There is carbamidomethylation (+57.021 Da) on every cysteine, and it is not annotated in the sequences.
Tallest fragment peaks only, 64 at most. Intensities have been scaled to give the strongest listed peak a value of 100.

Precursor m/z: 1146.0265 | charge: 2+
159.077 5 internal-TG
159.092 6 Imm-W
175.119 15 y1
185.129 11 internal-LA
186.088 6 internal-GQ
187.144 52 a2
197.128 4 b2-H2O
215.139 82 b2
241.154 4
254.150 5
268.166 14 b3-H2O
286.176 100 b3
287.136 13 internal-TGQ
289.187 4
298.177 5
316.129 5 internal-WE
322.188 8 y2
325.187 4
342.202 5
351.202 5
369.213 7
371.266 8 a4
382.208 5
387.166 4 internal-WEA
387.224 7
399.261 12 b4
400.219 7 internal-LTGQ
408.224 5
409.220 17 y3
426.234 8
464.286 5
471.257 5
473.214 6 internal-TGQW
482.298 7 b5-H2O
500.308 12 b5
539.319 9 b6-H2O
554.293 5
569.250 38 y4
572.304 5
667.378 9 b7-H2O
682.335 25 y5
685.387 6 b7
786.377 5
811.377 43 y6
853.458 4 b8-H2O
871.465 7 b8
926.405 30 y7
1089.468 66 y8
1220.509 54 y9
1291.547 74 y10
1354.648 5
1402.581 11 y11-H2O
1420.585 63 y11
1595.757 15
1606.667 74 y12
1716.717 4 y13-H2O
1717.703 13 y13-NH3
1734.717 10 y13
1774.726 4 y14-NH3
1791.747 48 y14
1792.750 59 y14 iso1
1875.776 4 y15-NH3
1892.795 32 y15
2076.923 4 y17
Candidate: TLALTGQWEAMYDEICSFR
ID confidence: almost certain, 99%
Error: -0.6 ppm | Intensity explained: 91% | Bond coverage: 17 of 18 | Neutral mass: 2290.038 Da | Stretches of unproven order: T1-L2

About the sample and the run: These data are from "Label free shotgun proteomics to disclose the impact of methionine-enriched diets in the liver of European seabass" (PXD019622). Material from Dicentrarchus labrax was analysed. Recorded for this sample: material: liver; time: 85 days of feeding. Proteins were digested with trypsin. Acquired on Q Exactive.